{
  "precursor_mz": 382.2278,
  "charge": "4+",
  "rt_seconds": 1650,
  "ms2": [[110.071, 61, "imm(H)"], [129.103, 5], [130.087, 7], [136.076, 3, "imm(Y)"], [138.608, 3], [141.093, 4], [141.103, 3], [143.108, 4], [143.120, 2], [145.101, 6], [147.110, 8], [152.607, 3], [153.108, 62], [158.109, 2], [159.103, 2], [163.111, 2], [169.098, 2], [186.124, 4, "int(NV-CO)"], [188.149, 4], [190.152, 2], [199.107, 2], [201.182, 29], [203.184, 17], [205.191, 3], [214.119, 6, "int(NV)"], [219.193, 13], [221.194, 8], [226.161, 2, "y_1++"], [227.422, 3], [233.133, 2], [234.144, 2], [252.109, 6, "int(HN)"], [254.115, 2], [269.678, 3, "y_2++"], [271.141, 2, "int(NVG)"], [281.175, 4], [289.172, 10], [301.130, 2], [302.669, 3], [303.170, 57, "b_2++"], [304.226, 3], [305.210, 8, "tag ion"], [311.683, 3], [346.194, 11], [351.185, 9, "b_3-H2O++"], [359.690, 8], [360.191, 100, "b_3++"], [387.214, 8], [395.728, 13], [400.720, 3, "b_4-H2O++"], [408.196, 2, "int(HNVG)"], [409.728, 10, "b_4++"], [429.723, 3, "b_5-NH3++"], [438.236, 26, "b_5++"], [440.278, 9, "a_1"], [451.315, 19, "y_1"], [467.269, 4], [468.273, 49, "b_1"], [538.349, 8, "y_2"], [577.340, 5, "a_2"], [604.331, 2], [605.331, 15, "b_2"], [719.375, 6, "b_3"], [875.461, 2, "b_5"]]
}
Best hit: [+304.2054]-YHNVGLSK[+304.2054] (very high, 99%)
Chemical formula: C55[13C]14H112N18[15N]2O18; Calculated monoisotopic mass: 1524.8874 Da

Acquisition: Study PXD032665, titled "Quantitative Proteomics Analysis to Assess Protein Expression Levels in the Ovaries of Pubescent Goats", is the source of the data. Sample species: Capra hircus. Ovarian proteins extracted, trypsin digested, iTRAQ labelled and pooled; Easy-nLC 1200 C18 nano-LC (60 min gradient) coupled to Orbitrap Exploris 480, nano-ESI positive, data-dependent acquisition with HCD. Sample conditions: strain: Anhui white goat; material: ovary; itraq mix: prepubertal and pubertal ovaries. Enzyme: trypsin.